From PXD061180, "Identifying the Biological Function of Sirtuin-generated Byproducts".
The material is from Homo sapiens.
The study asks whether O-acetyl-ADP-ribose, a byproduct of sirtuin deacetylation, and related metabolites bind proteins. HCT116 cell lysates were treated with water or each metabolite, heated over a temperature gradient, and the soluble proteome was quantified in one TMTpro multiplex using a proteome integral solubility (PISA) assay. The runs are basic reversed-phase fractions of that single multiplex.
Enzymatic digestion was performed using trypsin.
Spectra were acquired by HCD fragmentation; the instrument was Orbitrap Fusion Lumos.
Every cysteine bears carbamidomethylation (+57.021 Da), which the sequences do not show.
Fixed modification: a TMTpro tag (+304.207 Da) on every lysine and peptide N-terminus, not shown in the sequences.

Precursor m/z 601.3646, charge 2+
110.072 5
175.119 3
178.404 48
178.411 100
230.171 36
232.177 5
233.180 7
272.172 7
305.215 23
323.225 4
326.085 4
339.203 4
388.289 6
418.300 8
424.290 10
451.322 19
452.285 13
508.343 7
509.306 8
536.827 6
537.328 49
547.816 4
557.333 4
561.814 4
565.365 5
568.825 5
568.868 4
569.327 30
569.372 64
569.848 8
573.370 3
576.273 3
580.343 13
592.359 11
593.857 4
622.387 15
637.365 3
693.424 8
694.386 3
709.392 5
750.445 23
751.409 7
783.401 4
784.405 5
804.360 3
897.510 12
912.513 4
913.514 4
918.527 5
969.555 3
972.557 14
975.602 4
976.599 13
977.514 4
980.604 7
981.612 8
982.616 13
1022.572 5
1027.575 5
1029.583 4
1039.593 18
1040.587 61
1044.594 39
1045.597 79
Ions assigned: 451.322 = y1, 508.343 = y2, 565.365 = y3, 622.387 = y4, 693.424 = y5, 750.445 = y6, 452.285 = b1, 509.306 = b2, 580.343 = b3, 637.365 = b4, 694.386 = b5, 751.409 = b6, 424.290 = a1, 592.359 = precursor-H2O(2+), 305.215 = tag ion
Top candidate: FGAGGGK, probability 99%
Mods: only the fixed ones | Chemical formula: C42[13C]14H90N10[15N]4O14 | Monoisotopic mass: 1200.7112 Da | Precursor error: +2.9 ppm | Bond coverage: 6 of 6 | Protein's organism: Homo sapiens | Measured neutral mass: 1200.715 Da | Termini: one end was not made by the enzyme | Order not shown by the fragments: none